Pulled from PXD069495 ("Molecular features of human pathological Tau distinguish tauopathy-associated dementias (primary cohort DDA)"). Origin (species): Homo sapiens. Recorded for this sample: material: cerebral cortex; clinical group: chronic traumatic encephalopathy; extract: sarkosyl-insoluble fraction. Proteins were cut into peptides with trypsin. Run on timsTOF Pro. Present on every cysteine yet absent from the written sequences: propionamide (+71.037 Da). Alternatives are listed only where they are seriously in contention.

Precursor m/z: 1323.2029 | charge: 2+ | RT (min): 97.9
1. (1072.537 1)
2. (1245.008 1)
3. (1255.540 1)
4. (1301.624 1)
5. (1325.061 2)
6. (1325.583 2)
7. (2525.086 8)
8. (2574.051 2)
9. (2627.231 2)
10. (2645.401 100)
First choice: CIIVEEGKEILVGDVGVTITDPFK (0.60); or something unlisted (0.40)
Observed mass: 2644.391 Da
Annotated peaks:
1. (1072.537 1) <b9>
2. (1245.008 1) <?>
3. (1255.540 1) <?>
4. (1301.624 1) <?>
5. (1325.061 2) <?>
6. (1325.583 2) <?>
7. (2525.086 8) <?>
8. (2574.051 2) <?>
9. (2627.231 2) <?>
10. (2645.401 100) <precursor>